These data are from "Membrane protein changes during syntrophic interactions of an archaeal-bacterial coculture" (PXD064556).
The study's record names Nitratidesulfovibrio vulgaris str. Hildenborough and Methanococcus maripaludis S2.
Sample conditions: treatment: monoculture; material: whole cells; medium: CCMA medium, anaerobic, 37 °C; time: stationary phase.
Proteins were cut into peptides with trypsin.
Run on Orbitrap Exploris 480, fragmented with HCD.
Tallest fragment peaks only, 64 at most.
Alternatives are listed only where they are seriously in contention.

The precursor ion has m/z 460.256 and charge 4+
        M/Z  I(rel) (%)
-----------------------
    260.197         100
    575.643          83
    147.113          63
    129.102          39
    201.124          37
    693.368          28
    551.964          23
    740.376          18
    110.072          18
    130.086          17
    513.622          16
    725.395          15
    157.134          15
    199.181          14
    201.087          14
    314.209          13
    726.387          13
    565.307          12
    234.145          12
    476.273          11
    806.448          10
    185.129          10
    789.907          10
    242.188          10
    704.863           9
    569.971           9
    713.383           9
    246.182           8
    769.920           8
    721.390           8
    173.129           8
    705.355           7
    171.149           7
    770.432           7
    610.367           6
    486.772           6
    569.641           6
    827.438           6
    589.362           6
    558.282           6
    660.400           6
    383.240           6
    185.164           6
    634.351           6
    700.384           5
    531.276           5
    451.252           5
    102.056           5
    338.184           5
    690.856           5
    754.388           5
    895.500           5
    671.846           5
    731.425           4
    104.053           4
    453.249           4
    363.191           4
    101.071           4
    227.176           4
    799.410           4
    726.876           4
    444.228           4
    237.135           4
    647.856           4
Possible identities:
- IADLMRDKGIDQVHVK (confidence 0.99)
Intensity explained: 43% | Bond coverage: 11 of 15 | Protein: Small ribosomal subunit protein uS11 (rps11, Q6LXM9) | Neutral mass: 1836.995 Da | Order not shown by the fragments: M5-R6, D7-K8, G9-I10, Q12-V13
Fragment annotation: 101.071 -> immonium Q, 104.053 -> immonium M, 110.072 -> immonium H, 129.102 -> y1-H2O+, 130.086 -> y1-NH3+, 147.113 -> y1+, 157.134 -> a2+, 185.129 -> b2+, 246.182 -> y2+, 383.240 -> y3+, 513.622 -> y13+++, 551.964 -> y14+++, 575.643 -> y15+++, 610.367 -> y5+, 700.384 -> b6+, 713.383 -> y12++, 725.395 -> y6+, 769.920 -> y13++, 827.438 -> y14++, 895.500 -> y8+